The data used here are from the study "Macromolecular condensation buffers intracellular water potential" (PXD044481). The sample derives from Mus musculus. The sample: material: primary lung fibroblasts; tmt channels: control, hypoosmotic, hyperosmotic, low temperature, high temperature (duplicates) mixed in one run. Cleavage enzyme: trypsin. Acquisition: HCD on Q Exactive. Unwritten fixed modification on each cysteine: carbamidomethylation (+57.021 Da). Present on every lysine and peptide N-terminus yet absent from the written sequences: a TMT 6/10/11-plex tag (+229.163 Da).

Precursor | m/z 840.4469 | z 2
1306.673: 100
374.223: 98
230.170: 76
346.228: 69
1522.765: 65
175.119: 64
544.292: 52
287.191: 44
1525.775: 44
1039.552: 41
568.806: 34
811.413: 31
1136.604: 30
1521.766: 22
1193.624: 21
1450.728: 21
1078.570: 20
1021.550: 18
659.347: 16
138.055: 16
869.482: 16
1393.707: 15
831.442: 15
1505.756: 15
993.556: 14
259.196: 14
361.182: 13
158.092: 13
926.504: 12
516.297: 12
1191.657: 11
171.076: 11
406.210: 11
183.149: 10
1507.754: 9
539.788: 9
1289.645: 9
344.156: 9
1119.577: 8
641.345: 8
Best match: GSP[+15.9949]GPP[+15.9949]GPIGLQGER (prob. 90%)
Precursor mass error: -2.9 ppm
Bond coverage: 12 of 14
Protein: Collagen alpha-1(XVI) chain (Col16a1, Q8BLX7)
Protein positions: 1036-1050
Measured neutral mass: 1678.879 Da
Explained peaks: 158.09 -> y1-NH3, 171.08 -> internal P[+15.9949]G, 175.12 -> y1, 230.17 -> cleaved tag, 259.20 -> a1, 287.19 -> b1, 344.16 -> y3-NH3, 346.23 -> a2, 361.18 -> y3, 374.22 -> b2, 516.30 -> a4, 544.29 -> b4, 568.81 -> y11++, 641.35 -> b5, 659.35 -> y6, 811.41 -> b7, 831.44 -> prec-H2O++, 869.48 -> y8, 926.50 -> y9, 993.56 -> a9, 1021.55 -> b9, 1039.55 -> y10, 1078.57 -> b10, 1119.58 -> y11-NH3, 1136.60 -> y11, 1191.66 -> b11, 1193.62 -> y12, 1289.65 -> y13-NH3, 1306.67 -> y13, 1393.71 -> y14